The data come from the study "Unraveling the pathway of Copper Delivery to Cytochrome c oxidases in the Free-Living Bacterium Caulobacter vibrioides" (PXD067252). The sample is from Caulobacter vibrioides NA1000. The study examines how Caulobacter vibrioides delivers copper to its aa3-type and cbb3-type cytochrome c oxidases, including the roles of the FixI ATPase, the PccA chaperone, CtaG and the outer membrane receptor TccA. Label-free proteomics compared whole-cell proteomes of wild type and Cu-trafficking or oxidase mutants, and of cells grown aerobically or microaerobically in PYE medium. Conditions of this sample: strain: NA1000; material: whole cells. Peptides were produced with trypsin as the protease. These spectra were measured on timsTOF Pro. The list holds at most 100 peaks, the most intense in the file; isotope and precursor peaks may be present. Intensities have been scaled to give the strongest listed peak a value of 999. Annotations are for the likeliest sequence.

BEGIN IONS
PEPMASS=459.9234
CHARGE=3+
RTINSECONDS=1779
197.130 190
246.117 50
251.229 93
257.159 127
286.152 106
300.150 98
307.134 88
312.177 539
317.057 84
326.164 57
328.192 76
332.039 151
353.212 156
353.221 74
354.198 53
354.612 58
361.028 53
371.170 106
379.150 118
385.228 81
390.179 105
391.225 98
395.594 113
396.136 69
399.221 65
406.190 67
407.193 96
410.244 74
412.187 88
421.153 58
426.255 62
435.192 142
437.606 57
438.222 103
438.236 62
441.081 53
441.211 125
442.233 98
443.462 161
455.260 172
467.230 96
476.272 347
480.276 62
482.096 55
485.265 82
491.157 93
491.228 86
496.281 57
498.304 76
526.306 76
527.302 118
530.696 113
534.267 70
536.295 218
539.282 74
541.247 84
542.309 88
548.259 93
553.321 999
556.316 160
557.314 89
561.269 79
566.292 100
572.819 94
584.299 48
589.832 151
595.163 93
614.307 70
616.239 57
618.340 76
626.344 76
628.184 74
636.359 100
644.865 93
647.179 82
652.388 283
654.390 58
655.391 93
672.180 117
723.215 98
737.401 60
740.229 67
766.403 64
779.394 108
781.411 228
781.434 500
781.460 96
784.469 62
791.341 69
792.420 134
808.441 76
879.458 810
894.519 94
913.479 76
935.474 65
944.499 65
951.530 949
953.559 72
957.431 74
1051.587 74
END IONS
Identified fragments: 312.177 y2 +HR | 553.321 y4 +IQ | 652.388 y5 +V | 781.434 y6 +E | 391.225 y6 2+ | 894.519 y7 +L | 951.530 y8 +G | 476.272 y8 2+ | 589.832 y11 2+ +AGV | 618.340 y12 2+ +G | 536.295 y4-NH3 | 644.865 y13-H2O 2+ | 399.221 internal VGLE
Hits:
1. AAGAGVGLEVIQHR - 0.99
Elemental formula: C59H100N20O18
Monoisotopic mass: 1376.7524 Da
Matched intensity: 34%
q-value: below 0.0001
Protein: SAM-dependent methyltransferase (CCNA_02530, A0A0H3CA07)
Taxon: Caulobacter vibrioides
Measured neutral mass: 1376.748 Da